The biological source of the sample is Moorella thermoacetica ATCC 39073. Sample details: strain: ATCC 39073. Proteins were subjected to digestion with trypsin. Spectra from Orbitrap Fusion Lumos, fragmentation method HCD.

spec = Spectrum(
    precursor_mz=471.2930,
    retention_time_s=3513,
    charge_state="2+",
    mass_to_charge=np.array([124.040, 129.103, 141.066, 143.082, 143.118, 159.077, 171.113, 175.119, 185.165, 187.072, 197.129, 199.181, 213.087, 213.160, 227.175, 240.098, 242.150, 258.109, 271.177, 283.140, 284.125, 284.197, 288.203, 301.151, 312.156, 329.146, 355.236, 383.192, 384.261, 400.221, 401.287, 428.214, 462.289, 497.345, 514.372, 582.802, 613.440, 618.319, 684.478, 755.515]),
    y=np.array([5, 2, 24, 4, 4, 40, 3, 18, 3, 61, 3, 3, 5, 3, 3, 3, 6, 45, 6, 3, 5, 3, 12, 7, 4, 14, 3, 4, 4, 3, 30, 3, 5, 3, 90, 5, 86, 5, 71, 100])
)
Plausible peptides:
  GEAAVLLLR (confident, 99%)
Modifications: none
Molecular formula: C42H76N12O12
Explained intensity: 91%
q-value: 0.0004
Residues the ladder does not order: G1-E2
Peaks accounted for: 755.515 = y7; 514.372 = y4; 613.440 = y5; 684.478 = y6; 187.072 = b2; 258.109 = b3; 159.077 = a2; 401.287 = y3; 175.119 = y1; 329.146 = b4; 288.203 = y2; 301.151 = a4; 271.177 = y2-17; 242.150 = int. AAV; 462.289 = prec-18(2+); 384.261 = y3-17; 143.118 = int. AV-28; 143.082 = int. AA; 400.221 = a5; 213.160 = int. VL; 355.236 = int. AAVL; 227.175 = int. LL; 497.345 = y4-17; 185.165 = int. VL-28; 240.098 = b3-18; 284.197 = int. AVL; 199.181 = int. LL-28; 428.214 = b5; 171.113 = int. AV